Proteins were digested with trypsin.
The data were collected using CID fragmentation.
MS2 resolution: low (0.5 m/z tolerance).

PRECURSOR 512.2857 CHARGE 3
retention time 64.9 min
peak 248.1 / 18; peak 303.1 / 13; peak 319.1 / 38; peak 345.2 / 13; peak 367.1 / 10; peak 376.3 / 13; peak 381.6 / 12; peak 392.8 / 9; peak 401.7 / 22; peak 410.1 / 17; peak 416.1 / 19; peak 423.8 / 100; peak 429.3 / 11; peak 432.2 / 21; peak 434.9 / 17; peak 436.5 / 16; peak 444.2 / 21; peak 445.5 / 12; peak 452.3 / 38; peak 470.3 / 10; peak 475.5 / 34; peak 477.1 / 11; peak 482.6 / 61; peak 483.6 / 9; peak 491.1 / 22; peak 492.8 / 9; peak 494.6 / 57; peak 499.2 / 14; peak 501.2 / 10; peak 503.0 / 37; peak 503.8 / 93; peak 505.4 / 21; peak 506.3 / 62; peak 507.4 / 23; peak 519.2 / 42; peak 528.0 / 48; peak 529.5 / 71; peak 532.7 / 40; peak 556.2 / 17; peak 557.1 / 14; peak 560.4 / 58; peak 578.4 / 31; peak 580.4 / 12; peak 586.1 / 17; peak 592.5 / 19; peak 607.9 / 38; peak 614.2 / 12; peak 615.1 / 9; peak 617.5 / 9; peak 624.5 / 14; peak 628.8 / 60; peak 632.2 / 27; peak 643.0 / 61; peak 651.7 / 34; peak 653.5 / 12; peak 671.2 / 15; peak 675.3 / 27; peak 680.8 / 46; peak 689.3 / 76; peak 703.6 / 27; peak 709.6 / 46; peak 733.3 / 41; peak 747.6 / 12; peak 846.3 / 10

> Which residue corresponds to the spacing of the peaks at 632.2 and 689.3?
The gap amounts to 57.1; the matching residue is glycine (G) at residue mass 57.0.

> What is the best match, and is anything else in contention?
[TMT6plex]-EAVGFLGESLQR
Estimated probability: 99%
Next best: -

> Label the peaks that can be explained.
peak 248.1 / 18 [n/a]; peak 303.1 / 13 [y2+]; peak 319.1 / 38 [n/a]; peak 345.2 / 13 [y6++]; peak 367.1 / 10 [n/a]; peak 376.3 / 13 [n/a]; peak 381.6 / 12 [n/a]; peak 392.8 / 9 [n/a]; peak 401.7 / 22 [y7++]; peak 410.1 / 17 [n/a]; peak 416.1 / 19 [y3+]; peak 423.8 / 100 [b6++]; peak 429.3 / 11 [n/a]; peak 432.2 / 21 [n/a]; peak 434.9 / 17 [n/a]; peak 436.5 / 16 [n/a]; peak 444.2 / 21 [n/a]; peak 445.5 / 12 [n/a]; peak 452.3 / 38 [b7++]; peak 470.3 / 10 [n/a]; peak 475.5 / 34 [y8++]; peak 477.1 / 11 [n/a]; peak 482.6 / 61 [n/a]; peak 483.6 / 9 [n/a]; peak 491.1 / 22 [n/a]; peak 492.8 / 9 [n/a]; peak 494.6 / 57 [n/a]; peak 499.2 / 14 [n/a]; peak 501.2 / 10 [a3+]; peak 503.0 / 37 [y4+]; peak 503.8 / 93 [y9++]; peak 505.4 / 21 [n/a]; peak 506.3 / 62 [prec-H2O+++]; peak 507.4 / 23 [n/a]; peak 519.2 / 42 [n/a]; peak 528.0 / 48 [n/a]; peak 529.5 / 71 [n/a]; peak 532.7 / 40 [n/a]; peak 556.2 / 17 [n/a]; peak 557.1 / 14 [n/a]; peak 560.4 / 58 [b9++]; peak 578.4 / 31 [n/a]; peak 580.4 / 12 [n/a]; peak 586.1 / 17 [n/a]; peak 592.5 / 19 [n/a]; peak 607.9 / 38 [n/a]; peak 614.2 / 12 [n/a]; peak 615.1 / 9 [n/a]; peak 617.5 / 9 [n/a]; peak 624.5 / 14 [n/a]; peak 628.8 / 60 [n/a]; peak 632.2 / 27 [y5+]; peak 643.0 / 61 [n/a]; peak 651.7 / 34 [n/a]; peak 653.5 / 12 [n/a]; peak 671.2 / 15 [n/a]; peak 675.3 / 27 [n/a]; peak 680.8 / 46 [b11++]; peak 689.3 / 76 [y6+]; peak 703.6 / 27 [n/a]; peak 709.6 / 46 [n/a]; peak 733.3 / 41 [b5+]; peak 747.6 / 12 [n/a]; peak 846.3 / 10 [n/a]

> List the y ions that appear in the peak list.
y2, y3, y4, y5, y6, y7, y8 and y9.

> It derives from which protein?
FRY like transcription coactivator (Fryl, F8VQ05), residues 2727 to 2738.

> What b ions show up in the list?
b5, b6, b7, b9 and b11.